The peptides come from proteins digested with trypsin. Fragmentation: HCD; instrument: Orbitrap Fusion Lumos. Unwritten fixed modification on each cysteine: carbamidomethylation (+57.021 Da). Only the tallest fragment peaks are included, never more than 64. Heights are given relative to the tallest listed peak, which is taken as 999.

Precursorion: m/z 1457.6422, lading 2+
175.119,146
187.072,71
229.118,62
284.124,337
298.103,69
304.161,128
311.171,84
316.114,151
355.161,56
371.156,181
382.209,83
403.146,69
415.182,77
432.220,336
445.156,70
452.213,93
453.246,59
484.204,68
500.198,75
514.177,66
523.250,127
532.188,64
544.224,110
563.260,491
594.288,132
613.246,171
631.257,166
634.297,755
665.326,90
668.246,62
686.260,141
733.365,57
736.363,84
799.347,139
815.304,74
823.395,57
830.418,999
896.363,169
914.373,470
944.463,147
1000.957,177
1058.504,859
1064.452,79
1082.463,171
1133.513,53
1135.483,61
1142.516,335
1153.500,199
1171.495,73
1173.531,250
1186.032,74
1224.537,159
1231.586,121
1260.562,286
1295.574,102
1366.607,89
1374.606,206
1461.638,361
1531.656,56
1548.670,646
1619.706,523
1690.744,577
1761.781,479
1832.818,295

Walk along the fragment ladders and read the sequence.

Precursor m/z = 1457.6422, charge = 2+, neutral mass = 2913.270 Da.

Reading the y ions from the C-terminus, with water plus a proton (19.018) as the start:
y1 175.119: +156.101 = R
y2 304.161: +129.042 = E
y3 432.220: +128.059 = Q
y4 563.260: +131.040 = M
y5 634.297: +71.037 = A
y6 733.365: +99.068 = V
y7 830.418: +97.053 = P
y8 944.463: +114.045 = N
y 1058.504: +114.041 = maybe N, or G + G
y 1173.531: +115.027 = D
y 1260.562: +87.031 = S
y 1374.606: +114.044 = N
y 1461.638: +87.032 = S
y 1548.670: +87.032 = S
y 1619.706: +71.036 = A
y 1690.744: +71.038 = A
y 1761.781: +71.037 = A
y 1832.818: +71.037 = A
Between the last y ion and the whole peptide (MH+): 1081.46 = an open gap

Take a proton (1.007) as the start and read the b series from the N-terminus:
b2 229.118: +228.111 = a gap that may be D + L/I, or E + V, or M + P (this step gives no order)
b 415.182: +186.064 = a gap that may be W, or A + D, or E + G (this step gives no order)
b 544.224: +129.042 = E
b 631.257: +87.033 = S
b 799.347: +168.090 = a gap that may be A + P (this step gives no order)
b 914.373: +115.026 = D
b 1082.463: +168.090 = a gap that may be A + P (this step gives no order)
b 1153.500: +71.037 = A
b 1224.537: +71.037 = A
b 1295.574: +71.037 = A
b 1366.607: +71.033 = A

The steps fix {228.111}{186.064}ES{168.090}D{168.090}AAAASSNSD{114.041}NPVAMQER, where a mass stands for residues that they leave open.

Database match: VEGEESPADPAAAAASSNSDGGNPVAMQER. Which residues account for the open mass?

228.111: VE, 228.111 by calculation
186.064: GE, 186.064 by calculation
168.090: PA, 168.090 by calculation
168.090: PA, 168.090 by calculation
114.041: GG, 114.043 by calculation
The peptide's calculated mass is 2913.268 Da.

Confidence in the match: 99%
Peak identities:
* 175.119 = y1
* 187.072 = internal EG
* 229.118 = b2
* 284.124 = internal PAD
* 298.103 = internal EGE-H2O
* 304.161 = y2
* 311.171 = internal NPV
* 316.114 = internal EGE
* 355.161 = internal ADPA
* 371.156 = internal SPAD
* 382.209 = internal NPVA
* 403.146 = internal GEES
* 415.182 = b4
* 432.220 = y3
* 445.156 = internal EGEE
* 452.213 = internal PADPA
* 453.246 = internal PAAAAA
* 523.250 = internal PADPAA
* 544.224 = b5
* 563.260 = y4
* 613.246 = b6-H2O
* 631.257 = b6
* 634.297 = y5
* 733.365 = y6
* 799.347 = b8
* 830.418 = y7
* 896.363 = b9-H2O
* 914.373 = b9
* 944.463 = y8
* 1000.957 = y21²⁺
* 1058.504 = y10
* 1064.452 = b11-H2O
* 1082.463 = b11
* 1133.513 = y24-H2O²⁺
* 1135.483 = b12-H2O
* 1142.516 = y24²⁺
* 1153.500 = b12
* 1173.531 = y11
* 1186.032 = y25²⁺
* 1224.537 = b13
* 1260.562 = y12
* 1295.574 = b14
* 1366.607 = b15
* 1374.606 = y13
* 1461.638 = y14
* 1531.656 = y15-NH3
* 1548.670 = y15
* 1619.706 = y16
* 1690.744 = y17
* 1761.781 = y18
* 1832.818 = y19